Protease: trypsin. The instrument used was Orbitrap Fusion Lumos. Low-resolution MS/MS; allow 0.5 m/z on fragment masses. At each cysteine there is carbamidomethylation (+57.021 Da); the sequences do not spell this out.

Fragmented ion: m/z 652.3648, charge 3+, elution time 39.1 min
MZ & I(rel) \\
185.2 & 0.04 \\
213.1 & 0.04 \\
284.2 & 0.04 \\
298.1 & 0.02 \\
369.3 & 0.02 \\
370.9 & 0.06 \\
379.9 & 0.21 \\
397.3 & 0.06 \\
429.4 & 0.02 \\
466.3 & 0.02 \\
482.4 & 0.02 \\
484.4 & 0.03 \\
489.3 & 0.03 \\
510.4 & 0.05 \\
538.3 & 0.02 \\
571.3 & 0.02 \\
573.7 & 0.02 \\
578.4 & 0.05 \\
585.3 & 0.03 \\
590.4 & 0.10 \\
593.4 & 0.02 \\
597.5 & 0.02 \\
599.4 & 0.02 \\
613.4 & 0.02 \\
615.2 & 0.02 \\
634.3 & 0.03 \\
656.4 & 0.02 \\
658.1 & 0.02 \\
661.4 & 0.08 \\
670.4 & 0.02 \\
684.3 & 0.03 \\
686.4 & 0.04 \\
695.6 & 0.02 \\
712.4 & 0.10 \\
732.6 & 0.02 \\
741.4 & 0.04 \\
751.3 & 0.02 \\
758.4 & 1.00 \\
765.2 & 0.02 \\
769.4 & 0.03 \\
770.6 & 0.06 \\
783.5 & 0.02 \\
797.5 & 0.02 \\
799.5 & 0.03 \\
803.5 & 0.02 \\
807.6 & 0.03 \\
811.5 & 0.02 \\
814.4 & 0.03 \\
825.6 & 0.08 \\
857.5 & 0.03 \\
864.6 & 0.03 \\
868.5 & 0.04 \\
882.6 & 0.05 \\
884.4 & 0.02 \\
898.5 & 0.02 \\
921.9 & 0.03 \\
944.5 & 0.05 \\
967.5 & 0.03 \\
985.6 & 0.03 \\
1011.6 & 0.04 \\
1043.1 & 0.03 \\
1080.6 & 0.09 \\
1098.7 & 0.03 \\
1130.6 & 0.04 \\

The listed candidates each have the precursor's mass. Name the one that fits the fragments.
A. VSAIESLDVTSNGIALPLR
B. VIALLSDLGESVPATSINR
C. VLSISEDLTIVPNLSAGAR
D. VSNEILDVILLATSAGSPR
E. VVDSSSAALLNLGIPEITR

Answer: B
How many b and y ions does each candidate match? 1 for A, 19 for B, 4 for C, 1 for D and 2 for E.

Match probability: 99%
Fragment annotation:
a2 185.2
b2 213.1
b3 284.2
y7++ 379.9
b4 397.3
y4 489.3
b5 510.4
y5 590.4
b6 597.5
y6 661.4
b7 712.4
y7-NH3 741.4
y7 758.4
b8-H2O 807.6
b8 825.6
y8 857.5
b9 882.6
y9 944.5
b10 1011.6
b11-H2O 1080.6
b11 1098.7
y11 1130.6